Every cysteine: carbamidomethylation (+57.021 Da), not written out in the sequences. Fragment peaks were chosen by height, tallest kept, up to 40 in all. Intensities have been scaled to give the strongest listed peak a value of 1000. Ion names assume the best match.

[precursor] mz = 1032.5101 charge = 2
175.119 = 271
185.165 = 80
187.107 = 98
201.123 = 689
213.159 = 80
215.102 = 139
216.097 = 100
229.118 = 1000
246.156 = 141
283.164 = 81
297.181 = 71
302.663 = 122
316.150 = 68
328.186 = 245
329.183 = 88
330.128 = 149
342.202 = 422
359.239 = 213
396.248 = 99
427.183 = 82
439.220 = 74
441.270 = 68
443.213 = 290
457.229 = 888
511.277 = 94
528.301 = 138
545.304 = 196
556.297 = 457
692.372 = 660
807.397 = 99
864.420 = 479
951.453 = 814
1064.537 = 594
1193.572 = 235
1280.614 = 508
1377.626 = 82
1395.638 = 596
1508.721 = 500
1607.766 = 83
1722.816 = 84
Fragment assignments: y1+ = 175.119 | y2+ = 246.156 | y3+ = 359.239 | y5+ = 545.304 | y6+ = 692.372 | y7+ = 807.397 | y8+ = 864.420 | y9+ = 951.453 | y10+ = 1064.537 | y11+ = 1193.572 | y12+ = 1280.614 | y13+ = 1395.638 | y14+ = 1508.721 | y16+ = 1722.816 | b2+ = 229.118 | b3+ = 342.202 | b4+ = 457.229 | b5+ = 556.297 | y13-H2O+ = 1377.626 | b4-H2O+ = 439.220 | a2+ = 201.123 | a5+ = 528.301 | internal-VL-CO = 185.165 | internal-DV-CO = 187.107 | internal-VL = 213.159 | internal-DV = 215.102 | internal-LDS = 316.150 | internal-LDV = 328.186 | internal-LLDV = 441.270 | internal-DVLD = 443.213
Plausible peptides:
* DLLDVLDSELSGDFGELAR: high, 99%
Molecular formula: C89H142N22O34 | Monoisotopic mass: 2063.0059 Da | Precursor error: -0.1 ppm | Share of listed intensity explained: 91% | Cleavages seen: 16 of 18 | Neutral mass: 2063.006 Da

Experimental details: The sample is from Echinococcus multilocularis. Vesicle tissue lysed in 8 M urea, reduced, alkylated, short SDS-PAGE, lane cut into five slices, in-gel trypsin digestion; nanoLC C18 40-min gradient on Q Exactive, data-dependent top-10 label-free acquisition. Conditions of this sample: material: metacestode vesicle tissue; method: nanoLC C18, Q Exactive, data-dependent label-free. The protease here was trypsin. Note that fragmentation was by HCD.